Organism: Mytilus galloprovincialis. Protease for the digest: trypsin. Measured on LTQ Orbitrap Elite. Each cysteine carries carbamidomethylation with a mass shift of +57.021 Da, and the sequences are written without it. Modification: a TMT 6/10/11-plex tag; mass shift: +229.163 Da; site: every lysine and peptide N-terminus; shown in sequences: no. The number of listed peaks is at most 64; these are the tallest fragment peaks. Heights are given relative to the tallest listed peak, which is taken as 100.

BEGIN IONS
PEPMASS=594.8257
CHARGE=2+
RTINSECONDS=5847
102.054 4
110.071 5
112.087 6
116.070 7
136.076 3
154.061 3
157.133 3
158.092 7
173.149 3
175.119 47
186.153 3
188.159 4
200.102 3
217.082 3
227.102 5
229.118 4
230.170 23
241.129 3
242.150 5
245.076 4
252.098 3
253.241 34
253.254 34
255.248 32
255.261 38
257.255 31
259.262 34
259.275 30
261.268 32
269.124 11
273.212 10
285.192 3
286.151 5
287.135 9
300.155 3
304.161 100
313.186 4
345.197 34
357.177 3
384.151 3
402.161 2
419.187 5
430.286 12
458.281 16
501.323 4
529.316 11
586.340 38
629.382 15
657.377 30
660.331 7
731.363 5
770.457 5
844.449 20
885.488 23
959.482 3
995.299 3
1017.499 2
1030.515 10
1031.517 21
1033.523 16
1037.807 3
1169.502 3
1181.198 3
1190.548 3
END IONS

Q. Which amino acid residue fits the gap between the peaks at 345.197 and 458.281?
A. It works out to 113.084, which fits leucine or isoleucine (L/I) (residue mass 113.084).

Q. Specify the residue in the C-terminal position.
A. Arginine (R)

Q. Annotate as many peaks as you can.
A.
mz,ion
175.119,y1
304.161,y2
419.187,y3
660.331,y6
731.363,y7
844.449,y8
345.197,b1
458.281,b2
529.316,b3
586.340,b4
657.377,b5
770.457,b6
885.488,b7
158.092,y1-NH3
286.151,y2-H2O
287.135,y2-NH3
402.161,y3-NH3
430.286,a2
501.323,a3
629.382,a5
200.102,AGA internal
217.082,DE-CO internal
229.118,LD internal
242.150,LAG internal
245.076,DE internal
300.155,ALD internal
313.186,LAGA internal
357.177,GALD internal
102.054,imm E
112.087,imm R-NH3
230.170,whole tag

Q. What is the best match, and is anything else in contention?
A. DLAGALDER
Assignment confidence: 0.99

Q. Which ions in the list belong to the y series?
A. y1, y2, y3, y6, y7 and y8.

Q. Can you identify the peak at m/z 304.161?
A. It is y2 at m/z 304.161: the last 2 residues (ER), charge 1+.